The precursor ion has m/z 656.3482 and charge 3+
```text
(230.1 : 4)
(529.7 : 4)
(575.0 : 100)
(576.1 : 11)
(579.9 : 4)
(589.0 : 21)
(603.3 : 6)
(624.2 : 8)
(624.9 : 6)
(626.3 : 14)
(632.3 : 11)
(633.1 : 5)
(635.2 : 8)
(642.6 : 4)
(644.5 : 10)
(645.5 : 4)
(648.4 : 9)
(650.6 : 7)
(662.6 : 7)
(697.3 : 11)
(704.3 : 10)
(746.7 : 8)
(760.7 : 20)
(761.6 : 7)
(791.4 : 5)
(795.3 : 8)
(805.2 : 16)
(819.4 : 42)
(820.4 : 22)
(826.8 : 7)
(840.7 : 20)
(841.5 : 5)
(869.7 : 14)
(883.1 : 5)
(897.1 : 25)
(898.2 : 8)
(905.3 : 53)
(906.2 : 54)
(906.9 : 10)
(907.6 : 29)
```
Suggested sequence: [TMT6plex]-ESEEDK[TMT6plex]FPVC[Carbamidomethyl]IR (prob. 99%)
Molecular formula: C80[13C]8H141N19[15N]2O27S
Calculated mass: 1966.0236 Da
Mass error: -0.4 ppm
Matched intensity: 56%
Bonds covered: 9 of 11
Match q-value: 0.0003
Species: Homo sapiens
Precursor neutral mass: 1966.023 Da
Stretches of unproven order: S2-E3, P8-V9
Fragment assignments:
```text
(230.1 : 4) <unknown>
(529.7 : 4) <unknown>
(575.0 : 100) <y7++>
(576.1 : 11) <unknown>
(579.9 : 4) <b6-H2O++>
(589.0 : 21) <b6++>
(603.3 : 6) <unknown>
(624.2 : 8) <unknown>
(624.9 : 6) <unknown>
(626.3 : 14) <y5-H2O>
(632.3 : 11) <y8++>
(633.1 : 5) <unknown>
(635.2 : 8) <unknown>
(642.6 : 4) <unknown>
(644.5 : 10) <y5>
(645.5 : 4) <y5 isotope>
(648.4 : 9) <unknown>
(650.6 : 7) <p-H2O+++>
(662.6 : 7) <b7++>
(697.3 : 11) <y9++>
(704.3 : 10) <b4>
(746.7 : 8) <unknown>
(760.7 : 20) <b9++>
(761.6 : 7) <unknown>
(791.4 : 5) <y6>
(795.3 : 8) <unknown>
(805.2 : 16) <y11++>
(819.4 : 42) <b5>
(820.4 : 22) <b5 isotope>
(826.8 : 7) <unknown>
(840.7 : 20) <b10++>
(841.5 : 5) <unknown>
(869.7 : 14) <unknown>
(883.1 : 5) <unknown>
(897.1 : 25) <b11++>
(898.2 : 8) <unknown>
(905.3 : 53) <unknown>
(906.2 : 54) <unknown>
(906.9 : 10) <unknown>
(907.6 : 29) <unknown>
```

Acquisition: Species of origin: Homo sapiens. The sample: fraction: 18. Cleaved with trypsin. Fragmentation: CID; instrument: Orbitrap Fusion Lumos. Fragment tolerance: 0.5 m/z.